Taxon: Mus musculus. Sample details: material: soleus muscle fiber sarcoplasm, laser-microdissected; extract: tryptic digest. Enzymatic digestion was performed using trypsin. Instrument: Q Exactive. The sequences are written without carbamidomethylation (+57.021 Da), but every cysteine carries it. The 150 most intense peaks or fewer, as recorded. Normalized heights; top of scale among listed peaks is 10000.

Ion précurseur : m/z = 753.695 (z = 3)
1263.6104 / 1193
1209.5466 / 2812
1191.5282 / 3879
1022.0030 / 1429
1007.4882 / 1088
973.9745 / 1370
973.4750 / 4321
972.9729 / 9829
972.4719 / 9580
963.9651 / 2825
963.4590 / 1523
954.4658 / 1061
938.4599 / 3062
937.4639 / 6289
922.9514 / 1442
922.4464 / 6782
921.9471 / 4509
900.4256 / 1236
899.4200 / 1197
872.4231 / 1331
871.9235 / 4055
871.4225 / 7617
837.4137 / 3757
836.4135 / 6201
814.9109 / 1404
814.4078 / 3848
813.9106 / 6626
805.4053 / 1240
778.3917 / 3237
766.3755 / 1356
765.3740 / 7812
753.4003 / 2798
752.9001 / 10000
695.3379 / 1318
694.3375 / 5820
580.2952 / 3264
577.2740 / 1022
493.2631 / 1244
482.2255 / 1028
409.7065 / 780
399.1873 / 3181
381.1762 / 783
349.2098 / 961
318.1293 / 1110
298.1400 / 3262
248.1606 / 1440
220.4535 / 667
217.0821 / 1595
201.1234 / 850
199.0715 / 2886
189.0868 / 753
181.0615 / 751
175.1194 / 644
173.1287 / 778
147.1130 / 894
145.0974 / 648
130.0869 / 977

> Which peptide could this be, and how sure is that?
{"ESVTTDAGRYEITAANSSGTTK": "99%"}

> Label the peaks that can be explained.
130.0869 y(1)-17, 147.1130 y(1), 173.1287 internal-VT-28, 189.0868 a(2), 199.0715 b(2)-18, 201.1234 internal-VT, 217.0821 b(2), 248.1606 y(2), 298.1400 b(3)-18, 318.1293 internal-TTD, 349.2098 y(3), 399.1873 b(4)-18, 409.7065 y(9)-18^2, 493.2631 y(5), 580.2952 y(6), 694.3375 y(7), 695.3379 y(7) isotope, 765.3740 y(8), 766.3755 y(8) isotope, 778.3917 y(15)^2, 813.9106 y(16)^2, 814.4078 y(16)^2 isotope, 814.9109 y(16)^2 2nd isotope, 836.4135 y(9), 837.4137 y(9) isotope, 871.4225 y(17)^2, 871.9235 y(17)^2 isotope, 872.4231 y(17)^2 2nd isotope, 899.4200 b(9)-18, 900.4256 b(9)-18 isotope, 921.9471 y(18)^2, 922.4464 y(18)^2 isotope, 922.9514 y(18)^2 2nd isotope, 937.4639 y(10), 938.4599 y(10) isotope, 963.4590 y(19)-18^2, 963.9651 y(19)-17^2, 972.4719 y(19)^2, 972.9729 y(19)^2 isotope, 973.4750 y(19)^2 2nd isotope, 973.9745 y(19)^2 3rd isotope, 1022.0030 y(20)^2, 1191.5282 b(11)-18, 1209.5466 b(11)